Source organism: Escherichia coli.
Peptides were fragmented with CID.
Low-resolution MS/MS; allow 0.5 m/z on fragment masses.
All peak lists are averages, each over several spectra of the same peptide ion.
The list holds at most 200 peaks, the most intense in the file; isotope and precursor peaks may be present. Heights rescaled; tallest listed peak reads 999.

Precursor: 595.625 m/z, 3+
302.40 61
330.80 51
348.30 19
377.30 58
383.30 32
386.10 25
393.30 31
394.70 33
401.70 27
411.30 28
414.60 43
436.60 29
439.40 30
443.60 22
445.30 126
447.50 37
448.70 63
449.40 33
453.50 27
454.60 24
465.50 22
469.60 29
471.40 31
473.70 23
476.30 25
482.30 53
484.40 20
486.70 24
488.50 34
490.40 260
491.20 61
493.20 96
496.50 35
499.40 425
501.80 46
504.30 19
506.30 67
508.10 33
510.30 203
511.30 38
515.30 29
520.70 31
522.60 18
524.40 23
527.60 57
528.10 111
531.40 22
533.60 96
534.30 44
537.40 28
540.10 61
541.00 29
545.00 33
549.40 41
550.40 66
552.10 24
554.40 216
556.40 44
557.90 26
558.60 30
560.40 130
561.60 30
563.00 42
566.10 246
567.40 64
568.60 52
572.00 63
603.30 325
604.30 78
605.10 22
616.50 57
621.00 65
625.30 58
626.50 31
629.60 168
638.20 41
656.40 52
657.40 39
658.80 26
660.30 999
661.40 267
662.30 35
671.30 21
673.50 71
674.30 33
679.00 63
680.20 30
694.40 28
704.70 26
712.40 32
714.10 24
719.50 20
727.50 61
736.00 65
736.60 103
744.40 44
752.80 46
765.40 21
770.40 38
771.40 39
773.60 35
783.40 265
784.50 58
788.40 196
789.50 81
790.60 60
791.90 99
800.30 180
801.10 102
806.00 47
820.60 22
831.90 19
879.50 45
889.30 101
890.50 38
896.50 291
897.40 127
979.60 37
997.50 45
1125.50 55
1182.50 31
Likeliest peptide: APQNVDSALTQGPEMAR
Certainty: 0.99
Bond coverage: 11 of 16; Species: Escherichia coli; Order not fixed by the main ion series: A1-N4, M15-R17
Fragment annotation:
377.30  y3 +MAR
506.30  y4 +E
603.30  y5 +P
660.30  y6 +G
788.40  y7 +Q
889.30  y8 +T
445.30  y8 2+
411.30  b4
510.30  b5 +V
625.30  b6 +D
712.40  b7 +S
783.40  b8 +A
896.50  b9 +L
997.50  b10 +T
499.40  b10 2+
1125.50  b11 +Q
1182.50  b12 +G
490.40  b10-H2O 2+
554.40  b11-H2O 2+
511.30  b5 isotope
604.30  y5 isotope
661.40  y6 isotope
784.50  b8 isotope
789.50  y7 isotope
897.40  b9 isotope